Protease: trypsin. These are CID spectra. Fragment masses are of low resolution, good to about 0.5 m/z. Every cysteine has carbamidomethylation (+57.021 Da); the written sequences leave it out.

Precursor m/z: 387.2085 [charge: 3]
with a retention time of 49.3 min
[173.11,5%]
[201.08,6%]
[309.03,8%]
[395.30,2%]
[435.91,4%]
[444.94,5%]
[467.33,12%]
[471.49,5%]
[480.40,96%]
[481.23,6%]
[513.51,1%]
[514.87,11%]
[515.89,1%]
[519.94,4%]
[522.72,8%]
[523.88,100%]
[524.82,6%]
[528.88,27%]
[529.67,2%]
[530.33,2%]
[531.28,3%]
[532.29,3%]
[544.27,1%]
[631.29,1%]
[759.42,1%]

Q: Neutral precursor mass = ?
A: 1158.604 Da = 3 × (m/z − 1.00728).

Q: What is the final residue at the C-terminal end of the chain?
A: Lysine [K].

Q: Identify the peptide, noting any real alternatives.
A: LSAEQVHTFK
Probability correct: 99%

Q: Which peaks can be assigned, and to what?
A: 523.88 [y9^2+], 480.40 [y8^2+], 514.87 [y9-H2O^2+], 201.08 [b2], 444.94 [y7^2+], 173.11 [a2], 471.49 [y8-H2O^2+], 435.91 [y7-H2O^2+], 631.29 [y5], 759.42 [y6]

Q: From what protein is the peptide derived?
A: Transcriptional regulator (AZI86_06200, A0A150WQN2, Bdellovibrio bacteriovorus), residues 338 to 347; it is shared, with other genes numbering 3.

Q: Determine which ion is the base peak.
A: For m/z 523.88, the assignment is y9^2+: the last 9 residues (SAEQVHTFK), charge 2+.

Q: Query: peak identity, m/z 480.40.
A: What appears at m/z 480.40 is y8^2+, namely the last 8 residues (AEQVHTFK), charge 2+.

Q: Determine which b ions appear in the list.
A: b2.